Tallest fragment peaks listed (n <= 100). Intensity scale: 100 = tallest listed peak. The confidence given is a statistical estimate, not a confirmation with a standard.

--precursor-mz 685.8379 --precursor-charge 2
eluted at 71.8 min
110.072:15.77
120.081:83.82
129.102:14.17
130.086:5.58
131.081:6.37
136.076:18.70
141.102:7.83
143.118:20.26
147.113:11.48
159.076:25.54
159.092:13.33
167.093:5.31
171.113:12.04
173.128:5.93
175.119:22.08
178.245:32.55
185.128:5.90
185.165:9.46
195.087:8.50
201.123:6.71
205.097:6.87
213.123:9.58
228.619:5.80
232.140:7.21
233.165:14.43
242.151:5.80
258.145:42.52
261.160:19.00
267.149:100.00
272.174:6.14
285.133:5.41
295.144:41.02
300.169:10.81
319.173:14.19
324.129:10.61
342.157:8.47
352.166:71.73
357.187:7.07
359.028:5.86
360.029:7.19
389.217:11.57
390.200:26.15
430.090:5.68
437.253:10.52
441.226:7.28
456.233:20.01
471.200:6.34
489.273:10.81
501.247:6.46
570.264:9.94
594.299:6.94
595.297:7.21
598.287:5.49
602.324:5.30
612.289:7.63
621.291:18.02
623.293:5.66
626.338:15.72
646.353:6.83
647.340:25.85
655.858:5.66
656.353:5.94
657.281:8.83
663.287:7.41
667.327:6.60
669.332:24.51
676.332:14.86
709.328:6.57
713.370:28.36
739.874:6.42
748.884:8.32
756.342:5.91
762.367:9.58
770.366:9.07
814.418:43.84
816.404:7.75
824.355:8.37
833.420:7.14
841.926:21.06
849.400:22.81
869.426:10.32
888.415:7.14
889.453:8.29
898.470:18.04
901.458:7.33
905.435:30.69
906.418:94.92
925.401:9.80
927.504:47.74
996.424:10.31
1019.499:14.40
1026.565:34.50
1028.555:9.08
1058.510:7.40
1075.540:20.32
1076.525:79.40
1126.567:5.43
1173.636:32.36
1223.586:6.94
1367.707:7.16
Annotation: 147.113 (y1), 390.200 (y4), 489.273 (y5), 647.340 (y7), 762.367 (y8), 849.400 (y9), 906.418 (y10), 1019.499 (y11), 1076.525 (y12), 1223.586 (y13), 612.289 (y13^2), 295.144 (b2), 352.166 (b3), 129.102 (y1-H2O), 130.086 (y1-NH3), 888.415 (y10-H2O), 501.247 (y11-H2O^2), 1058.510 (y12-H2O), 267.149 (a2), 258.145 (internal-LGS), 120.081 (imm. F)
ID: FFGLGSDGTVGAN[Deamidated]K
Certainty: favoured

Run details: The sample analysed here came from Moorella thermoacetica ATCC 39073. The sample: strain: ATCC 39073. Protein digestion was performed with trypsin. Instrument: Orbitrap Fusion Lumos (fragmentation by HCD).